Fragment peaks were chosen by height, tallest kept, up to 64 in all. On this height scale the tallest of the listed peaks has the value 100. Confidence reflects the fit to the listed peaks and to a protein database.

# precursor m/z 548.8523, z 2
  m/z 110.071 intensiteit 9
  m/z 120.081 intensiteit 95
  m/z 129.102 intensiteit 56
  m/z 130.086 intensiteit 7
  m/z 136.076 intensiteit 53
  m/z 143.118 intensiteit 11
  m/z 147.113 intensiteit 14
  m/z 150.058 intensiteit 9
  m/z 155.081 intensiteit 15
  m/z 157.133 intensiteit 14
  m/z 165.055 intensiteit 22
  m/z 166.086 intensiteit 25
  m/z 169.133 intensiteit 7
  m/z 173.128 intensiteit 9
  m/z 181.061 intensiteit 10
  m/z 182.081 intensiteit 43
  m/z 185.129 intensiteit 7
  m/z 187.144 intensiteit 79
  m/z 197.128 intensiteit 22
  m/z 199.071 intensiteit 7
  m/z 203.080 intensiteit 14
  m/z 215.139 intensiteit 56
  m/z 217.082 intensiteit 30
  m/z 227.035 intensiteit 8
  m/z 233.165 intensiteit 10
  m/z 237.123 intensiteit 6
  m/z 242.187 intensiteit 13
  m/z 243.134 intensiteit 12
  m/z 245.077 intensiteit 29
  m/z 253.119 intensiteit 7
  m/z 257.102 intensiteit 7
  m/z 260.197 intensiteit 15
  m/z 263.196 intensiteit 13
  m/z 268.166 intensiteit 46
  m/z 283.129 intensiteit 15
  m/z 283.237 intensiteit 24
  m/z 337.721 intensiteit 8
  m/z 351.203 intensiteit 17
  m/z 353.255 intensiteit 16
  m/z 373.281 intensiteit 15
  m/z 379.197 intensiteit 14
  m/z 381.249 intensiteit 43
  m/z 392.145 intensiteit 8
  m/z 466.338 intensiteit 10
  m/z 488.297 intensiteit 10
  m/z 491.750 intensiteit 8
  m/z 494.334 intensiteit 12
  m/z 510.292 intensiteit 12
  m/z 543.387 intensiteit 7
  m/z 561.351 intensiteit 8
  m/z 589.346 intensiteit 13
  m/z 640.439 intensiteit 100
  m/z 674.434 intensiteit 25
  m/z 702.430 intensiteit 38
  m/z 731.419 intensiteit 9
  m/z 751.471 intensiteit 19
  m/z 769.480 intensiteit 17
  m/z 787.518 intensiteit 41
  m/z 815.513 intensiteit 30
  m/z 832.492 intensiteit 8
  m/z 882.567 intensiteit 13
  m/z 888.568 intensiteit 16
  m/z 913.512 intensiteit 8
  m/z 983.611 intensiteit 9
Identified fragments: 147.113 y1, 260.197 y2, 373.281 y3, 543.387 y5, 640.439 y6, 769.480 y7, 882.567 y8, 983.611 y9, 215.139 b2, 129.102 y1-H2O, 130.086 y1-NH3, 242.187 y2-H2O, 751.471 y7-H2O, 197.128 b2-H2O, 187.144 a2, 268.166 internal PGL, 381.249 internal PGLL, 494.334 internal PGLLL
Proposed peptide: ITIEPGLLLK
Certainty: 99%
Calculated mass: 1095.6903 Da
Mass error: -0.3 ppm
Backbone bonds with an ion: 8 of 9
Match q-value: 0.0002
Protein match: Tensin-1 (TNS1, Q9HBL0)
Species: Homo sapiens
Likely co-fragmented peptide: ALFRTIITY, 2+, precursor 549.32. Ions: 182.081 y1, 185.129 b2, 283.129 y2, 488.297 b4, 589.346 b5, 702.430 b6, 815.513 b7, 913.512 y7

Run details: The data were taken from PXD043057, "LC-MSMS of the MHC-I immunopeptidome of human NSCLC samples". Sample: Homo sapiens. Experimental condition: material: lung tumor tissue; clinical group: non-small cell lung carcinoma; extract: MHC class I immunoprecipitation (W6/32), eluted peptides. The experiment did not involve protease digestion of the sample. Spectrometer: orbitrap.